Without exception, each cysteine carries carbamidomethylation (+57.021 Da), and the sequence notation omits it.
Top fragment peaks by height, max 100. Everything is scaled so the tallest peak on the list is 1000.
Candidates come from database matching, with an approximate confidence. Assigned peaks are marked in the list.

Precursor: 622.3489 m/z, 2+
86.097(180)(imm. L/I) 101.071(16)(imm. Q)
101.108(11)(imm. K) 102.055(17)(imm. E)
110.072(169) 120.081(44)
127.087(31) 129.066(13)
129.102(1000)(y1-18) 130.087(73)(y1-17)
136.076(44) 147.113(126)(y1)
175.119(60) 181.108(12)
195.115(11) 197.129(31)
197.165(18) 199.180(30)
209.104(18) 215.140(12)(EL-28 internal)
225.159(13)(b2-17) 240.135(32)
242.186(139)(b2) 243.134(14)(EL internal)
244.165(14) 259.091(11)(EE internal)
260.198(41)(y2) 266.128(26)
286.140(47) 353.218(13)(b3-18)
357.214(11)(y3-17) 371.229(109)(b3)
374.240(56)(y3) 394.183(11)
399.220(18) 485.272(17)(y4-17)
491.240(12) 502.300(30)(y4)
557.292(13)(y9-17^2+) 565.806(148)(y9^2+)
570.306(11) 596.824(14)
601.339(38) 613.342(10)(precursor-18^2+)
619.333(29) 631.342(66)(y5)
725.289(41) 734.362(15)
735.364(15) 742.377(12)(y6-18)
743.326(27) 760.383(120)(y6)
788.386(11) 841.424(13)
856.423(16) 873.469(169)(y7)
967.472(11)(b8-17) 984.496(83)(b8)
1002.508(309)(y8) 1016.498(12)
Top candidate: LKELEEQNLK
P(correct): 0.99
Bonds covered: 9 of 9 | Order taken from the database: none

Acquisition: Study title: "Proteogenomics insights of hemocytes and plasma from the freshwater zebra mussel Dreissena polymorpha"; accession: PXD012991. The sample originates from Dreissena polymorpha. Protease: trypsin. The peptides were measured on Q Exactive.